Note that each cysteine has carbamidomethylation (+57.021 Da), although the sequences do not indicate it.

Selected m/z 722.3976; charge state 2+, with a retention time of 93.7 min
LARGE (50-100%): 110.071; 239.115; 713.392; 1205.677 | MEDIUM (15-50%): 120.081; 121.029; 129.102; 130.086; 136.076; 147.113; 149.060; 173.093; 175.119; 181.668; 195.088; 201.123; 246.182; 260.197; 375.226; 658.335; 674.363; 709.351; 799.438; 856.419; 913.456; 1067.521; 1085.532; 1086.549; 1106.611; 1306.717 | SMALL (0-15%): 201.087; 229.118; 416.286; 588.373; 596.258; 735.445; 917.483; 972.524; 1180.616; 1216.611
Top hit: HTVEELFTAGLVK, very high, 99%
PTMs: none | Theoretical neutral mass: 1442.7769 Da | Error: +2.6 ppm | Explained intensity: 64% | Cleavages seen: 9 of 12 | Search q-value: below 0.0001 | Protein's organism: Mycobacterium tuberculosis | Measured neutral mass: 1442.781 Da | Stretches of unproven order: E4-L6, T8-A9
Ion assignments: 713.392: precursor-H2O 2+, 239.115: b2, 110.071: immonium H, 1205.677: y11, 147.113: y1, 1306.717: y12, 1106.611: y10, 129.102: y1-H2O, 1085.532: b10, 120.081: immonium F, 173.093: int. TA, 130.086: y1-NH3, 246.182: y2, 201.123: int. TV, 709.351: b6, 1067.521: b10-H2O, 856.419: b7, 1180.616: b11-H2O, 588.373: y6, 229.118: int. VE, 416.286: y4, 735.445: y7

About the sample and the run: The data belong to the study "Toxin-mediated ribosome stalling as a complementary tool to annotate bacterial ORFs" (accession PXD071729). The sample was taken from Mycobacterium tuberculosis H37Rv. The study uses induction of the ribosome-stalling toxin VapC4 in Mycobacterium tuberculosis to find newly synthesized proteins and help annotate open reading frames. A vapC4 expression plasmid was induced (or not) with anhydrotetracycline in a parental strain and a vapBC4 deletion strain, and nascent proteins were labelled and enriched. Proteolysis: trypsin. Data were collected on Orbitrap Eclipse.